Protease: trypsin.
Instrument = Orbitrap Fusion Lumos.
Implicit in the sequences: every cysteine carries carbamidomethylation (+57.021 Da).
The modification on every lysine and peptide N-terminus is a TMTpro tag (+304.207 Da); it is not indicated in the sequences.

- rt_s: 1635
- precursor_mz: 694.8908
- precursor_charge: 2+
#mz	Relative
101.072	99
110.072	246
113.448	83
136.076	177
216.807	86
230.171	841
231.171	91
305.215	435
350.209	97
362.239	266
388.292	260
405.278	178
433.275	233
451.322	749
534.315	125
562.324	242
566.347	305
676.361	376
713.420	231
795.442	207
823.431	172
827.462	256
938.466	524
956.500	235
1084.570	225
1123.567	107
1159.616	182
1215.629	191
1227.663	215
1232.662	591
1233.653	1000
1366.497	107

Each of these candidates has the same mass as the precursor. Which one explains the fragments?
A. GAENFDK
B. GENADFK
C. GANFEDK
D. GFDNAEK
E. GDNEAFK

A
Matches among the b and y ions: 10 for A, 5 for B, 7 for C, 3 for D and 3 for E.

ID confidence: 99%
Peak assignments: intact tag (305.215) | b1 (362.239) | a2 (405.278) | b2 (433.275) | y1 (451.322) | y2 (566.347) | b4 (676.361) | y3 (713.420) | b5 (823.431) | y4 (827.462) | b6 (938.466) | y5 (956.500)